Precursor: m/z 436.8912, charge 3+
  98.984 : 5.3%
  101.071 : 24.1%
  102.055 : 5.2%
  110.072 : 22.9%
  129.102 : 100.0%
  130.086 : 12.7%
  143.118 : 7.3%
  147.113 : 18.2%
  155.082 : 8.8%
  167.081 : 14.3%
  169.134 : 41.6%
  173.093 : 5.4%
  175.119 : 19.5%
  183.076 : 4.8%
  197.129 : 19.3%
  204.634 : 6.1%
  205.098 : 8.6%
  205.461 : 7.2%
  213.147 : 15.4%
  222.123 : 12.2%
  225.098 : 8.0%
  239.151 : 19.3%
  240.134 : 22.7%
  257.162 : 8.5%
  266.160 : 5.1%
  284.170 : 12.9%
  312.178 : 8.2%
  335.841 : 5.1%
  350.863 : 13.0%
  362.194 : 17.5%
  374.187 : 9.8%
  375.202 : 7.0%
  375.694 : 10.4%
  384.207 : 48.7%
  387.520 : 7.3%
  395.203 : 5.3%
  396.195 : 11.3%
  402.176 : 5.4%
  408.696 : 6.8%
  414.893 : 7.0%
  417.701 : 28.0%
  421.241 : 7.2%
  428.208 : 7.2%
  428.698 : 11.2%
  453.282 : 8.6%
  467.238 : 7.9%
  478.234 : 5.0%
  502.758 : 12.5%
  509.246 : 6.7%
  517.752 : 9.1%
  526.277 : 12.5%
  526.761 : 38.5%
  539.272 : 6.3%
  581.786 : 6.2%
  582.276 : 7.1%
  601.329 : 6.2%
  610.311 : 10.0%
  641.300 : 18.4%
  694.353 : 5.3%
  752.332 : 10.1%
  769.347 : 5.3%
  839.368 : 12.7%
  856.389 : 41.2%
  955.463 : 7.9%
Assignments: [(147.113, "y1 +K"), (284.170, "y2 +H"), (526.277, "y4 +NQ"), (641.300, "y5 +D"), (769.347, "y6 +Q"), (856.389, "y7 +S"), (428.698, "y7++"), (955.463, "y8 +V"), (478.234, "y8++"), (526.761, "y9++ +P"), (257.162, "b2 +KQ"), (453.282, "b4 +PV"), (581.786, "b10++"), (129.102, "y1-H2O"), (130.086, "y1-NH3"), (266.160, "y2-H2O"), (395.203, "y3-NH3"), (509.246, "y4-NH3"), (752.332, "y6-NH3"), (839.368, "y7-NH3"), (517.752, "y9-H2O++"), (582.276, "y10-NH3++"), (239.151, "b2-H2O"), (240.134, "b2-NH3"), (101.071, "immonium Q"), (110.072, "immonium H")]
Shortlist: {"KQPVSQDNQHK": "fairly confident"}
PTMs: none
Chemical formula: C54H89N19O19
Calculated mass: 1307.6582 Da
Error: -4.9 ppm
Share of listed intensity explained: 51%
Bonds covered: 8 of 10
Source protein: CASP8-associated protein 2 (CASP8AP2, Q9UKL3)
Protein positions: 571-581
Residues the ladder does not order: K1-Q2, N8-Q9

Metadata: Material from Homo sapiens was analysed. Protein cleavage by trypsin. The instrument in this experiment was Q Exactive HF; ions were fragmented by HCD.